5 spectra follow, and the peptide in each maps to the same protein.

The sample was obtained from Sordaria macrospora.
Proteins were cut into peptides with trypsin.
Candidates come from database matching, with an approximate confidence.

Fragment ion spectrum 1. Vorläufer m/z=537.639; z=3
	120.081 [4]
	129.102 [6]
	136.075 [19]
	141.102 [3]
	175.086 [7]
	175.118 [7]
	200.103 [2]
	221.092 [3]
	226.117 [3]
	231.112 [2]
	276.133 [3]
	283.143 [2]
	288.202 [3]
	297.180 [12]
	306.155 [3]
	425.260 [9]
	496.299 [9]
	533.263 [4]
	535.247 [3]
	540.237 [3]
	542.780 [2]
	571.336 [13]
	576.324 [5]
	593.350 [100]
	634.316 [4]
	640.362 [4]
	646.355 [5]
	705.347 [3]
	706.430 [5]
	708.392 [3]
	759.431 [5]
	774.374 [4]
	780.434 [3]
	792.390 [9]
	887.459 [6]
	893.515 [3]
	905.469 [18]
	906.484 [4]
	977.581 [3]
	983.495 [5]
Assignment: YGADKVASLLPAHIR, probability 99%
Peak annotations:
175.118,y1
288.202,y2
425.260,y3
496.299,y4
593.350,y5
297.180,y5++
706.430,y6
977.581,y9
221.092,b2
535.247,b5
634.316,b6
705.347,b7
792.390,b8
905.469,b9
576.324,y5-NH3
774.374,b8-H2O
887.459,b9-H2O
306.155,int(PAH)
136.075,immonium Y

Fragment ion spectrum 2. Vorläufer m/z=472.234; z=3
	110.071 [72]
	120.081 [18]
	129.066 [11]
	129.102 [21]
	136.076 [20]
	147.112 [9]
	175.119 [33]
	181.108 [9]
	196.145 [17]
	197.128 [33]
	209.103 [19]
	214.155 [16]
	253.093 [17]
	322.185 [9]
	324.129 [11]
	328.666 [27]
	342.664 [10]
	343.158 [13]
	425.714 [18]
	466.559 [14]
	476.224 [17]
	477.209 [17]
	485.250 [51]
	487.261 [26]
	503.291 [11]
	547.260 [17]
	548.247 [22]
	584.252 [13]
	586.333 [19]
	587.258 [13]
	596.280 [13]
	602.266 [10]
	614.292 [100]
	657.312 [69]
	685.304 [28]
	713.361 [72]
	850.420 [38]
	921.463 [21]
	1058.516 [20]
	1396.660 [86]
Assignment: QIDHAHVEYFR, probability 99%
Peak annotations:
175.119,y1
322.185,y2
485.250,y3
614.292,y4
713.361,y5
850.420,y6
425.714,y6++
921.463,y7
1058.516,y8
547.260,b9++
596.280,y4-H2O
476.224,b4-H2O
477.209,b4-NH3
548.247,b5-NH3
685.304,b6-NH3
342.664,b6-H2O++
343.158,b6-NH3++
214.155,a2
466.559,parent-NH3+++
181.108,int(HA-CO)
209.103,int(HA)
253.093,int(DH)
324.129,int(DHA)
110.071,immonium H
120.081,immonium F
136.076,immonium Y

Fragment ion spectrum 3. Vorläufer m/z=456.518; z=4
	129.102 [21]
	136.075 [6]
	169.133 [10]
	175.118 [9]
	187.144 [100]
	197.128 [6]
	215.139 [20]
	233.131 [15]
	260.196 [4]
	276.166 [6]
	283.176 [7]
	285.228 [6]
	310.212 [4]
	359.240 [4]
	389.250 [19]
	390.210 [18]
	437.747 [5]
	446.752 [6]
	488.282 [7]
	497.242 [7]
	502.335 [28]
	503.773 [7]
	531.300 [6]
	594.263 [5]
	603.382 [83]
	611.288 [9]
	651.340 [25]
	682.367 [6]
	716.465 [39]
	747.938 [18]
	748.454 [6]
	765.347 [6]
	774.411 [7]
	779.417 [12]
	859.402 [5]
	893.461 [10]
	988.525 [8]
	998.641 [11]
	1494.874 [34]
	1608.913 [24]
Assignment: TLNPNREPGKITLITR, probability 99%
Peak annotations:
175.118,y1
276.166,y2
389.250,y3
502.335,y4
603.382,y5
716.465,y6
998.641,y9
1494.874,y13
747.938,y13++
1608.913,y14
215.139,b2
197.128,b2-H2O
187.144,a2
283.176,int(PGK)
497.242,int(PNRE)

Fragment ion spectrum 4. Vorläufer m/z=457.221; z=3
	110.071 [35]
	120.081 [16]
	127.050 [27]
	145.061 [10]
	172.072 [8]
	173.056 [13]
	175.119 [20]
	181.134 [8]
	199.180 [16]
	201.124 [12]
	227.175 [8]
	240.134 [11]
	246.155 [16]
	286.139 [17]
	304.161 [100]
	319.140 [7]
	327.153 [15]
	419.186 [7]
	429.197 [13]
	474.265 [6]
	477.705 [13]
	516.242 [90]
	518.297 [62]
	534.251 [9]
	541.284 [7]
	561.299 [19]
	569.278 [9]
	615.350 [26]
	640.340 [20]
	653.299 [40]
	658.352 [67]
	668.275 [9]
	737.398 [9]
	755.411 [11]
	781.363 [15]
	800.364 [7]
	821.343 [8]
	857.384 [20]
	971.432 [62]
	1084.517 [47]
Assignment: GDILNGFHPDER, probability 99%
Peak annotations:
175.119,y1
304.161,y2
419.186,y3
516.242,y4
653.299,y5
327.153,y5++
800.364,y6
857.384,y7
429.197,y7++
971.432,y8
1084.517,y9
173.056,b2
286.139,b3
477.705,y8-NH3++
534.251,y9-NH3++
145.061,a2
172.072,int(NG)
199.180,int(IL-CO)
227.175,int(IL)
319.140,int(NGF)
110.071,immonium H
120.081,immonium F
Likely co-fragmented peptide: KIEFPPPSVEAR (3+, m/z 457.25): y2 246.155, y4 474.265, b4 518.297, y5 561.299, b5 615.350, y6 658.352

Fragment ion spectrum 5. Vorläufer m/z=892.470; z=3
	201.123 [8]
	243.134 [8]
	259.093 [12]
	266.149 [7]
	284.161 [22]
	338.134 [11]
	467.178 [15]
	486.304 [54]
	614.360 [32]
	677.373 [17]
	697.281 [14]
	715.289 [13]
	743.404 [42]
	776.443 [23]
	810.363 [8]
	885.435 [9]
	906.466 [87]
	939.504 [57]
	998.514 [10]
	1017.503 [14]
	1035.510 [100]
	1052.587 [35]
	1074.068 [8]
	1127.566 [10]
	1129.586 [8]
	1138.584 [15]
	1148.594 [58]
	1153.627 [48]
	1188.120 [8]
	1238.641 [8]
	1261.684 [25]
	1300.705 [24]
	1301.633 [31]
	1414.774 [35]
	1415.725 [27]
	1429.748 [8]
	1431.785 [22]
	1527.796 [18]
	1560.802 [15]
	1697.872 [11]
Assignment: LSTVELFTSHEGLLLEYEQPLTR, probability 99%
Peak annotations:
486.304,y4
614.360,y5
743.404,y6
906.466,y7
1035.510,y8
1148.594,y9
1261.684,y10
1431.785,y12
1697.872,y14
201.123,b2
1301.633,b12
1527.796,b14
1017.503,y8-H2O
284.161,b3-H2O
243.134,int(EL)
Likely co-fragmented peptide: EPEEFTLYVQQVFR (2+, m/z 892.95): y5 677.373, y6 776.443, y7 939.504, y8 1052.587, y10 1300.705, y11 1429.748

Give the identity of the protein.
Phospho-2-dehydro-3-deoxyheptonate aldolase (SMACR_04834, A0A8S8ZV66).

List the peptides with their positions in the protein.
GDILNGFHPDER (141-152), LSTVELFTSHEGLLLEYEQPLTR (229-251), QIDHAHVEYFR (289-299), TLNPNREPGKITLITR (324-339), YGADKVASLLPAHIR (340-354).

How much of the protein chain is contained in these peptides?
16%, that is 77 of 478 residues.